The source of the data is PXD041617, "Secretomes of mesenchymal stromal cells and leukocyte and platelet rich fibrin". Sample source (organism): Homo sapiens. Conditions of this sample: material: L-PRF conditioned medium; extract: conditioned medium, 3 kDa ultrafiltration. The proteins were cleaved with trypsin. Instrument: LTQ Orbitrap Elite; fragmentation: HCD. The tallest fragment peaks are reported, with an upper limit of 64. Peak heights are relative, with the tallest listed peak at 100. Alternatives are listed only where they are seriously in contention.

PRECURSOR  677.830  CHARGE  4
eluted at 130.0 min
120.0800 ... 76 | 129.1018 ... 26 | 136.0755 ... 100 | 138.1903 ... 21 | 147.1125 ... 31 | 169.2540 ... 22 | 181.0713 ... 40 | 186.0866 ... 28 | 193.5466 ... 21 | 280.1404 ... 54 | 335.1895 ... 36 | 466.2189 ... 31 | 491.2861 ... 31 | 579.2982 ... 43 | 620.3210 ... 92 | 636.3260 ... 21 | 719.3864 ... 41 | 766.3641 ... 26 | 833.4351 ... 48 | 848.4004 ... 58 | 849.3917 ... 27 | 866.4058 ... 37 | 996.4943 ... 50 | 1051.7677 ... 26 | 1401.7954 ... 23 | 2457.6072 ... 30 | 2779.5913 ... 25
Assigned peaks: 136.0755 = imm Y | 620.3210 = y6 | 120.0800 = imm F | 848.4004 = b7-H2O | 280.1404 = b2 | 996.4943 = y9 | 833.4351 = y8 | 579.2982 = b4 | 719.3864 = y7 | 181.0713 = b1 | 866.4058 = b7 | 335.1895 = y3 | 147.1125 = y1 | 466.2189 = b3 | 491.2861 = y5 | 186.0866 = NA internal | 129.1018 = y1-H2O | 636.3260 = b5
Proposed sequence: [Carbamyl]-HVWLGETINAGSQFEYNVEGVTSK
Est. probability: 90%
Molecular formula: C120H178N32O40
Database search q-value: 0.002
From protein: Collagen alpha-2(I) chain (COL1A2, P08123)
Taxon: Homo sapiens
Measured neutral mass: 2707.291 Da
Order taken from the database: E6-T7, I8-E15, G20-V21, T22-S23